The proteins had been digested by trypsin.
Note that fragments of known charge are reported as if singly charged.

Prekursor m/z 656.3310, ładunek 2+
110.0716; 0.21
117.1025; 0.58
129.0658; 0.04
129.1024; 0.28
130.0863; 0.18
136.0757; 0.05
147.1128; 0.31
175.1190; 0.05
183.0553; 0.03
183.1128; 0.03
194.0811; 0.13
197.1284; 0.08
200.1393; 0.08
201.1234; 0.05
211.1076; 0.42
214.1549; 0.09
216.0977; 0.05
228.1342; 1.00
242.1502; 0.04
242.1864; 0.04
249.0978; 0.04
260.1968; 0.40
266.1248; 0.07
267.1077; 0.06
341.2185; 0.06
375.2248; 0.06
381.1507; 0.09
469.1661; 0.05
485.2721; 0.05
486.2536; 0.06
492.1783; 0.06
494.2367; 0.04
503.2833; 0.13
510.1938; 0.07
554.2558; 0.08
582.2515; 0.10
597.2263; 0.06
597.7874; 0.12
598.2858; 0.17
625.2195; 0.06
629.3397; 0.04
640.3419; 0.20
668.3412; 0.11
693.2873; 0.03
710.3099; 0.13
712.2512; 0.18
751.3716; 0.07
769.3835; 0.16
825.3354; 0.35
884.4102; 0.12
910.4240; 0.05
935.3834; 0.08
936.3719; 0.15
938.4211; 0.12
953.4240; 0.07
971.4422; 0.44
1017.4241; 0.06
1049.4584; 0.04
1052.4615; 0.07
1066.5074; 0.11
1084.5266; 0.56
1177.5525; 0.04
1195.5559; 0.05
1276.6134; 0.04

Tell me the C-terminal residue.
Lysine, symbol K.

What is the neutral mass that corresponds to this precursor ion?
The m/z less the proton mass (1.00728), all multiplied by 2, is 1310.647 Da.

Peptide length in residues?
It contains 11 residues.

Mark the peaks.
147.1128 [y1 +K], 260.1968 [y2 +L], 375.2248 [y3 +D], 503.2833 [y4 +Q], 640.3419 [y5 +H], 769.3835 [y6 +E], 884.4102 [y7 +D], 971.4422 [y8 +S], 1084.5266 [y9 +L], 228.1342 [b2 +VQ], 341.2185 [b3 +L], 1052.4615 [b9], 129.1024 [y1-H2O], 130.0863 [y1-NH3], 242.1864 [y2-H2O], 485.2721 [y4-H2O], 486.2536 [y4-NH3], 751.3716 [y6-H2O], 953.4240 [y8-H2O], 1066.5074 [y9-H2O], 1195.5559 [y10-NH3], 597.7874 [y10-H2O++], 598.2858 [y10-NH3++], 211.1076 [b2-NH3], 200.1393 [a2], 183.1128 [int LS-H2O], 201.1234 [int LS], 214.1549 [int QL-CO], 242.1502 [int QL], 249.0978 [int EH-H2O], 266.1248 [int HQ], 267.1077 [int EH], 381.1507 [int HQD], 469.1661 [int SDEH], 494.2367 [int HQDL], 510.1938 [int DEHQ], 110.0716 [immonium H]

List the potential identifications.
{"VQLSDEHQDLK": 0.99}

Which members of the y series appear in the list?
y1, y2, y3, y4, y5, y6, y7, y8 and y9.

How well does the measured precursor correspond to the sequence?
Error in ppm: +0.6 (calculated m/z 656.3306).

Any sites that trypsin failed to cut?
Missed cleavages: none.